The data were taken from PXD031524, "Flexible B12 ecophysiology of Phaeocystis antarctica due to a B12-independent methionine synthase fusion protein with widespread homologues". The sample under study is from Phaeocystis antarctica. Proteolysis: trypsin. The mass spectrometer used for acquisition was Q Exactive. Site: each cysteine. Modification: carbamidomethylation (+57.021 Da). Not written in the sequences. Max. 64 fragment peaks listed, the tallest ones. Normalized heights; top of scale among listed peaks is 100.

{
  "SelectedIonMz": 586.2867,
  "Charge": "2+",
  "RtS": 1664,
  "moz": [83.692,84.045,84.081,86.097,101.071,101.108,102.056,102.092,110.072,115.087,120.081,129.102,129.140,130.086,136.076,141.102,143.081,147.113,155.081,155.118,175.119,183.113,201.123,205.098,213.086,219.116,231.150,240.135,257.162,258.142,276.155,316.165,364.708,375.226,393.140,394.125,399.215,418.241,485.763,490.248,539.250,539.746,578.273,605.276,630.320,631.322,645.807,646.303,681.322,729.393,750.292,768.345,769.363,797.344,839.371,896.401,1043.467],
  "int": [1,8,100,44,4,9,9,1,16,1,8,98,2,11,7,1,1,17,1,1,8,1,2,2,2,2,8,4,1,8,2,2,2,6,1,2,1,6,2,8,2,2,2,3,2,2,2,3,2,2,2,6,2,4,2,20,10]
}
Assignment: KFGAYDDVEK
Certainty: 0.99
PTMs: none
Chemical formula: C53H78N12O18
Intensity explained: 71%
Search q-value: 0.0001
Organism: Phaeocystis antarctica
Order not fixed by the main ion series: F2-G3
Identified fragments: {"immonium E-H2O": 84.045, "immonium K-NH3": 84.081, "a1": 101.108, "immonium E": 102.056, "immonium F": 120.081, "y1-H2O": 129.102, "y1-NH3": 130.086, "immonium Y": 136.076, "y1": 147.113, "y2-H2O": 258.142, "y2": 276.155, "b3-NH3": 316.165, "y3": 375.226, "YDD internal": 394.125, "y4": 490.248, "y5": 605.276, "y6": 768.345, "b7": 797.344, "y7": 839.371, "b8": 896.401, "y9": 1043.467}